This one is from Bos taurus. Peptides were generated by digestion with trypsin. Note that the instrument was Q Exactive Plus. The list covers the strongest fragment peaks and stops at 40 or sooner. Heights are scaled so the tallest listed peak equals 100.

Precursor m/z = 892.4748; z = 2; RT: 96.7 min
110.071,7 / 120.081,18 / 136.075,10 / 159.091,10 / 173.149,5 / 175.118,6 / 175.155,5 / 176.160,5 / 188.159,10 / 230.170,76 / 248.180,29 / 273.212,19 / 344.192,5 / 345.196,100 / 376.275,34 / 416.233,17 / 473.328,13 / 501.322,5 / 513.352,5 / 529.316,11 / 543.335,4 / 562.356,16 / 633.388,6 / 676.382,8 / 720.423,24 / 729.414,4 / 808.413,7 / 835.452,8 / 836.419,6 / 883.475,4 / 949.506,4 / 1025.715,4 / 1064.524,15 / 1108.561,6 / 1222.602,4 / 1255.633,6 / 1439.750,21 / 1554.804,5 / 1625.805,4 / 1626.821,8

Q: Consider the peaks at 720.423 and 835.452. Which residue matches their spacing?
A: A gap of 115.029 fits aspartate (D), residue mass 115.027.

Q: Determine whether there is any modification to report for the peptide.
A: Yes. To be listed: a TMT 6/10/11-plex tag on the N-terminus, deamidation on N1, carbamidomethylation on C5 and a TMT 6/10/11-plex tag on K11.

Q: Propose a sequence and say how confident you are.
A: [+229.1629]-N[+0.9840]ALFC[+57.0215]LDSAWK[+229.1629] (prob. 0.99)

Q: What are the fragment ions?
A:
y(1) 376.275
y(2) 562.356
y(3) 633.388
y(4) 720.423
y(5) 835.452
y(7) 1108.561
y(8) 1255.633
y(10) 1439.750
b(1) 345.196
b(2) 416.233
b(3) 529.316
b(4) 676.382
b(5) 836.419
b(6) 949.506
b(7) 1064.524
b(9) 1222.602
a(3) 501.322
precursor-H2O(2+) 883.475
immonium F 120.081
immonium W 159.091
cleaved tag 230.170

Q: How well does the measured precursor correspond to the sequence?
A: Calculated m/z: 892.4763; error: -1.7 ppm.

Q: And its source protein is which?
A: Alpha-2-macroglobulin (A2M, Q7SIH1), residues 1160 to 1170.

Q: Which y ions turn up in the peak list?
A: y1, y2, y3, y4, y5, y7, y8 and y10.